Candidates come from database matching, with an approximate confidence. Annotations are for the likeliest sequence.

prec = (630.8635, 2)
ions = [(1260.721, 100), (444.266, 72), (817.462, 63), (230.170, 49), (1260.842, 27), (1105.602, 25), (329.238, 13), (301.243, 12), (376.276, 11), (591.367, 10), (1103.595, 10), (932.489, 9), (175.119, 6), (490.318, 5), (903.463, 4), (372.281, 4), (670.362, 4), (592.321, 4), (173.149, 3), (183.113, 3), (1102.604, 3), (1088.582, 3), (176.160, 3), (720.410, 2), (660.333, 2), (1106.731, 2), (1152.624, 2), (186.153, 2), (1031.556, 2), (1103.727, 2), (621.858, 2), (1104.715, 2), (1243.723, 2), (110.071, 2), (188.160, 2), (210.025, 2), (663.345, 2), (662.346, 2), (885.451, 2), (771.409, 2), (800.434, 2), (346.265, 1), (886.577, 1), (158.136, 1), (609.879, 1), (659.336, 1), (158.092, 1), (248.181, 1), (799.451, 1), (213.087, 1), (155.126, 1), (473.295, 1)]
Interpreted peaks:
376.276,y1 +K[+229.1629]
490.318,y2 +N
591.367,y3 +T
720.410,y4 +E
817.462,y5 +P
932.489,y6 +D
329.238,b1 +[+229.1629]-V
444.266,b2 +D
670.362,b4 +PE
771.409,b5 +T
885.451,b6 +N
473.295,y2-NH3
799.451,y5-H2O
800.434,y5-NH3
301.243,a1
621.858,precursor-H2O^2
1260.721,precursor
213.087,internal DP
230.170,whole tag
Sequences that fit:
#1 [+229.1629]-VDPETNK[+229.1629] [very high, 99%]
Modifications: a TMT 6/10/11-plex tag on the N-terminus and a TMT 6/10/11-plex tag on K7 | Elemental formula: C49[13C]8H95N11[15N]2O18 | Calculated monoisotopic mass: 1259.7127 Da | Mass error: -0.2 ppm | Explained intensity: 73% | Bond coverage: 6 of 6 | Measured neutral mass: 1259.712 Da | Residues whose order the peaks leave open: none

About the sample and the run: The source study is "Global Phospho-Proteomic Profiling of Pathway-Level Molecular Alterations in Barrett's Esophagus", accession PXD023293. Organism of origin: Homo sapiens. Sample conditions: material: esophageal biopsy; multiplexed: Barrett's esophagus, paired adjacent normal and non-Barrett's control biopsies. Digestion of the proteins employed trypsin. The instrument was Q Exactive HF-X. These are deconvoluted peaks, so an ion of higher charge, the precursor included, can appear at its 1+ m/z.